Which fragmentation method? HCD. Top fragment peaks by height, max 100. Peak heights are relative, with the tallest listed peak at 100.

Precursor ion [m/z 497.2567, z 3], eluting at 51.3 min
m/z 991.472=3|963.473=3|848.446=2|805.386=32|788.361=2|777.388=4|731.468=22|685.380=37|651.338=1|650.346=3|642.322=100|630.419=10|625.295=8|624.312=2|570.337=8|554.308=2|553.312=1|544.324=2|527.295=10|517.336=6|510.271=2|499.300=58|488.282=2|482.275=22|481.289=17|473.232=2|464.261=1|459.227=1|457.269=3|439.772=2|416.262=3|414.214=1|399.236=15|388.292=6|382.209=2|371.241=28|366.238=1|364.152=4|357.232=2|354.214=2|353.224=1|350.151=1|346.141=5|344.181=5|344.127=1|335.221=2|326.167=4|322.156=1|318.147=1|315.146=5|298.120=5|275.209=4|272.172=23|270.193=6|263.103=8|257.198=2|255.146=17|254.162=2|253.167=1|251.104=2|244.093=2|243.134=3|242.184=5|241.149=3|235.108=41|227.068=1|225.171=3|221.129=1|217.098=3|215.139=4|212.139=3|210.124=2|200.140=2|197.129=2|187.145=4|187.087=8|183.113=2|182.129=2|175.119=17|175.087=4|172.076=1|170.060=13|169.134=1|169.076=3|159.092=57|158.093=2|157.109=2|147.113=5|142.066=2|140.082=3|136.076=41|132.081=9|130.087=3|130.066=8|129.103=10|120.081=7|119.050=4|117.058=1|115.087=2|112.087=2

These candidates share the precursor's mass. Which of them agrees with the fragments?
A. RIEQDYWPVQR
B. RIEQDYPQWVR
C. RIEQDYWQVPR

C fits best.

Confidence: 99%
Peak labels: 112.09 imm. R-NH3; 136.08 imm. Y; 157.11 y(1)-H2O; 158.09 y(1)-NH3; 159.09 imm. W; 169.13 int VP-CO; 175.12 y(1); 197.13 int VP; 215.14 int IE-CO; 243.13 int IE; 244.09 int QD; 253.17 b(2)-NH3; 254.16 y(2)-H2O; 255.15 y(2)-NH3; 270.19 b(2); 272.17 y(2); 315.15 int WQ; 322.16 int YW-CO; 350.15 int YW; 354.21 y(3)-NH3; 371.24 y(3); 382.21 b(3)-NH3; 399.24 b(3); 414.21 int WQV; 473.23 y(7)-H2O++; 481.29 y(4)-H2O; 482.28 y(4)-NH3; 499.30 y(4); 510.27 b(4)-NH3; 527.30 b(4); 624.31 b(5)-H2O; 625.30 b(5)-NH3; 642.32 b(5); 685.38 y(5); 777.39 a(6); 788.36 b(6)-NH3; 805.39 b(6); 848.45 y(6); 963.47 y(7); 991.47 b(7)